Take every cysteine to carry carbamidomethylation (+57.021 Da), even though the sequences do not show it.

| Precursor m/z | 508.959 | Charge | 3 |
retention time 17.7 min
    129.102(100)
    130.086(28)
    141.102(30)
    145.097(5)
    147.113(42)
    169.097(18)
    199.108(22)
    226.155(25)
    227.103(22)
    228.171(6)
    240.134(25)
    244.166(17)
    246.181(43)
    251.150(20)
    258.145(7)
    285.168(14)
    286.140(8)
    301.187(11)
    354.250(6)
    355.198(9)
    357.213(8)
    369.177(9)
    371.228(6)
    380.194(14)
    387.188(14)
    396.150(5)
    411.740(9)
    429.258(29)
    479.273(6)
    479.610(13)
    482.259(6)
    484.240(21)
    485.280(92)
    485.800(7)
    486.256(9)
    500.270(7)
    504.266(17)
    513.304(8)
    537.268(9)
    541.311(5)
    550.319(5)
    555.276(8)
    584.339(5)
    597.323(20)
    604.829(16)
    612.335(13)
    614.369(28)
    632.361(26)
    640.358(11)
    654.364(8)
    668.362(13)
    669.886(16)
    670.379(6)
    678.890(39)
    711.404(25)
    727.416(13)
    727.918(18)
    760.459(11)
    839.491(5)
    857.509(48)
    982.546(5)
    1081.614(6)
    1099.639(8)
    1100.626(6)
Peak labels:
147.113 y1
246.181 y2
504.266 y4
632.361 y5
760.459 y6
857.509 y7
429.258 y7^2
485.800 y8^2
1099.639 y9
550.319 y9^2
614.369 y10^2
678.890 y11^2
727.416 y12^2
485.280 y12^3
169.097 b2
555.276 b5
668.362 b6
129.102 y1-18
130.086 y1-17
228.171 y2-18
357.213 y3-18
486.256 y4-18
839.491 y7-18
541.311 y9-18^2
669.886 y11-18^2
670.379 y11-17^2
537.268 b5-18
141.102 a2
199.108 int PE-28
226.155 int PK
227.103 int PE
240.134 int EK-18
258.145 int EK
354.250 int PKK
355.198 int PEK
369.177 int EKE-18
371.228 int KEI
387.188 int EKE
484.240 int PEKE
500.270 int EKEI
597.323 int PEKEI
612.335 int PKKEE
711.404 int PKKEEV
727.918 y12^2 M+1
Putative IDs:
1. APEKEIPKKEEVK (prob. 0.99)
Bonds covered: 11 of 12
Taxon: Homo sapiens
Precursor neutral mass: 1523.855 Da
Order not fixed by the main ion series: none

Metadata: Biological source: Homo sapiens. Sample conditions: clinical group: histologically normal; time: adult; material: spinal cord; extract: basic reversed-phase peptide fractionation; method: basic reversed-phase fractionation, LTQ Orbitrap Elite; fraction: 11. The digesting enzyme was trypsin. Fragmentation technique: HCD.